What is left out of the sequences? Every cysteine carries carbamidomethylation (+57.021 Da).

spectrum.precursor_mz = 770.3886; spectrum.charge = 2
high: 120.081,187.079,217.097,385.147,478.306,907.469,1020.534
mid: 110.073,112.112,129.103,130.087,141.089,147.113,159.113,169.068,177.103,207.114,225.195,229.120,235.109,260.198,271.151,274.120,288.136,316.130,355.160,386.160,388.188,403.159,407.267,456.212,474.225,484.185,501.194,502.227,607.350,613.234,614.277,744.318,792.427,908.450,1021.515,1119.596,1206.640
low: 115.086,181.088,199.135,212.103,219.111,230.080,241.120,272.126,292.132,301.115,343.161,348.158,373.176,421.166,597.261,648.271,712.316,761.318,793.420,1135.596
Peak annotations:
mz,ion
120.081,immonium F
1020.534,y9
217.097,internal-FS-18
478.306,y4
907.469,y8
403.159,b4-18
147.113,y1
407.267,y3
260.198,y2
792.427,y7
129.103,y1-18
130.087,y1-17
235.109,internal-FS
316.130,b3-18
207.114,internal-FS-28
1206.640,y11
607.350,y5
274.120,internal-GFS-18
229.120,internal-LD
502.227,b5-18
1119.596,y10
272.126,internal-AEA
343.161,internal-LDN
230.080,internal-DN
301.115,internal-DNA
292.132,internal-GFS
421.166,b4
348.158,internal-EAF
Proposed peptide: EGFSVLDNAEAFLK (prob. 99%)
PTMs: none
Molecular formula: C70H106N16O23
Precursor mass error: +0.6 ppm
Matched intensity: 59%
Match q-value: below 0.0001
Taxon: Streptococcus pneumoniae
Residues the ladder does not order: E1-F3, N8-A9

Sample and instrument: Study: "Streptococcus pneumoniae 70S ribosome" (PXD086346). In terms of species, the sample is from Streptococcus pneumoniae TIGR4. Sample conditions: strain: TIGR4; material: purified 70S ribosome; extract: in-gel trypsin digest, three gel slices. Digestion: trypsin. Run on Q Exactive HF.